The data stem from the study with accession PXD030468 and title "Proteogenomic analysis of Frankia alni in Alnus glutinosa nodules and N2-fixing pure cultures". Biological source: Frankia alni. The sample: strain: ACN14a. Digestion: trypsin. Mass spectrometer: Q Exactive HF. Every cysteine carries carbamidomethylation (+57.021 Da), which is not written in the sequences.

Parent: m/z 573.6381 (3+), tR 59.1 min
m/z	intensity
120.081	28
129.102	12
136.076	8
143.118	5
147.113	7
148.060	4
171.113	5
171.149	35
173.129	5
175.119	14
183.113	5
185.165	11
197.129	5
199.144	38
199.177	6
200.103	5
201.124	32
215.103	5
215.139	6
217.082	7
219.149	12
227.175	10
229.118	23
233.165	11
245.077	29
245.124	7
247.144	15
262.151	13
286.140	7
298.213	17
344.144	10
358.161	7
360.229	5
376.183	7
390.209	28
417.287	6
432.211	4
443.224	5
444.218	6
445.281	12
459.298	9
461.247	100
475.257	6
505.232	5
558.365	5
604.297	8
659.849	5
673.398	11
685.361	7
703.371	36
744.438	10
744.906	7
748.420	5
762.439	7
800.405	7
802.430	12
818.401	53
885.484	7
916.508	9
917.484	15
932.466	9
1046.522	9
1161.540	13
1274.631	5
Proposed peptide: VVVFIDEVDEIAQSR
Probability: 0.99
Alternative assignments: none found
Modified residues: none
Elemental formula: C76H123N19O26
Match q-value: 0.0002
Protein match: AAA family Cell division control ATPase (Partial match) (FRAAL5516, Q0REG1)
Stretches of unproven order: E10-I11
Ions assigned:
175.119	y1 +R
262.151	y2 +S
390.209	y3 +Q
461.247	y4 +A
703.371	y6 +EI
818.401	y7 +D
1161.540	y10 +DEV
1274.631	y11 +I
199.144	b2 +VV
298.213	b3 +V
445.281	b4 +F
558.365	b5 +I
673.398	b6 +D
802.430	b7 +E
245.124	y2-NH3
444.218	y4-NH3
685.361	y6-H2O
171.149	a2
417.287	a4
200.103	internal AQ
201.124	internal ID-CO
215.103	internal VD
217.082	internal DE-CO
219.149	internal VF-CO
229.118	internal ID
245.077	internal DE
247.144	internal VF
344.144	internal DEV
358.161	internal IDE
360.229	internal VFI
459.298	internal VVFI
475.257	internal VFID
505.232	internal FIDE
120.081	immonium F